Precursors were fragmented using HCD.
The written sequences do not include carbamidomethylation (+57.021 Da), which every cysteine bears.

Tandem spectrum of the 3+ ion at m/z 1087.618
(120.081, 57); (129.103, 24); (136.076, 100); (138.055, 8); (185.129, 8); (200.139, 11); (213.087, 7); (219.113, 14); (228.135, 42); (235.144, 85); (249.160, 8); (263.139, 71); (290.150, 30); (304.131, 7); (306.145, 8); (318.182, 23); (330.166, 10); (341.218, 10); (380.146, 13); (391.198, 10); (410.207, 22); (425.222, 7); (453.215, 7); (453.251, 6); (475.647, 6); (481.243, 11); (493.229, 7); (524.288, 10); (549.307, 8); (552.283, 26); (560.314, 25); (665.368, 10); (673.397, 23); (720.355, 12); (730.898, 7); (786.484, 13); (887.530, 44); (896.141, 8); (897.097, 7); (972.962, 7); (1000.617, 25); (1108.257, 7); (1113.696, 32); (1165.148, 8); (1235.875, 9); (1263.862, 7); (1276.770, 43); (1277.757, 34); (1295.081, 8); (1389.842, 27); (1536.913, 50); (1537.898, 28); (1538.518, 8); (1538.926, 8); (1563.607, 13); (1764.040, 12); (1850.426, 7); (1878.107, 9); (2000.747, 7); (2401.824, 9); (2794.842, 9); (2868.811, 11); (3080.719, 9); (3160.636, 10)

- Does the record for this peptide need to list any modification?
  No, none.

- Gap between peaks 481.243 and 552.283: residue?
  Spacing 71.040 -> alanine (A), residue mass 71.037.

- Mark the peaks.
  imm(F) 120.081, imm(Y) 136.076, AL internal 185.129, AK internal 200.139, FA internal 219.113, LN internal 228.135, a2 235.144, b2 263.139, FAA internal 290.150, VFA internal 318.182, y3-NH3 330.166, LNL internal 341.218, YTD internal 380.146, NLY internal 391.198, b3 410.207, a4 453.251, b4 481.243, LYTD internal 493.229, a5 524.288, b5 552.283, y5 560.314, b6 665.368, y6 673.397, y7 786.484, y8 887.530, y9 1000.617, y10 1113.696, y11 1276.770, y12 1389.842, y13 1536.913, y15 1764.040, y27-NH3 3080.719

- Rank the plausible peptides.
  YVFAALNLYTDIINIFLYILTIIGRAKE (confidence 99%)

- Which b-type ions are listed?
  b2, b3, b4, b5 and b6.